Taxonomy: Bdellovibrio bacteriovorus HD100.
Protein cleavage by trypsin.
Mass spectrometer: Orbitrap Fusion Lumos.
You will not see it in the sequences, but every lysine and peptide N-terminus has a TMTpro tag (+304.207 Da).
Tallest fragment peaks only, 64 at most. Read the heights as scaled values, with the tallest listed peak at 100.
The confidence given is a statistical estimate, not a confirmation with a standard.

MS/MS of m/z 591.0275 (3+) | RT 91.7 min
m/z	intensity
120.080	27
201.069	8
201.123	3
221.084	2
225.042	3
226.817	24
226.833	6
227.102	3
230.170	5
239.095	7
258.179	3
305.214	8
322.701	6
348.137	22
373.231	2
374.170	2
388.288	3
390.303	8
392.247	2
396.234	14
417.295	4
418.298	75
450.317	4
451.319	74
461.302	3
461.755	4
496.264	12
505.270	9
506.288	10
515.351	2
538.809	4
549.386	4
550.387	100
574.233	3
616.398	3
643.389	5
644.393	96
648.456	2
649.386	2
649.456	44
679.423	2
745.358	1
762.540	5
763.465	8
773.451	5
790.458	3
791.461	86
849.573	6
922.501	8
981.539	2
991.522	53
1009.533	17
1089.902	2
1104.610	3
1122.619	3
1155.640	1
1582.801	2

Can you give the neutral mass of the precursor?
Evaluating 3 × (m/z − 1.00728) gives 1770.061 Da.

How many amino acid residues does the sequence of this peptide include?
10 residues in total.

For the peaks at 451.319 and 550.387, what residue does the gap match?
The interval measures 99.068 and matches valine (V), residue mass 99.068.

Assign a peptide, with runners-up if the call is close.
LPEFMSLVVK
Estimated confidence: confident

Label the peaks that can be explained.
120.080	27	immonium F
201.069	8	?
201.123	3	int. SL
221.084	2	?
225.042	3	?
226.817	24	?
226.833	6	?
227.102	3	int. PE
230.170	5	?
239.095	7	?
258.179	3	?
305.214	8	intact tag
322.701	6	?
348.137	22	?
373.231	2	?
374.170	2	int. PEF
388.288	3	?
390.303	8	a1
392.247	2	?
396.234	14	?
417.295	4	?
418.298	75	b1
450.317	4	?
451.319	74	y1
461.302	3	?
461.755	4	?
496.264	12	?
505.270	9	?
506.288	10	?
515.351	2	b2
538.809	4	?
549.386	4	?
550.387	100	y2
574.233	3	?
616.398	3	a3
643.389	5	?
644.393	96	b3
648.456	2	?
649.386	2	?
649.456	44	y3
679.423	2	?
745.358	1	?
762.540	5	y4
763.465	8	a4
773.451	5	b4-18
790.458	3	?
791.461	86	b4
849.573	6	y5
922.501	8	b5
981.539	2	a6
991.522	53	b6-18
1009.533	17	b6
1089.902	2	?
1104.610	3	b7-18
1122.619	3	b7
1155.640	1	?
1582.801	2	?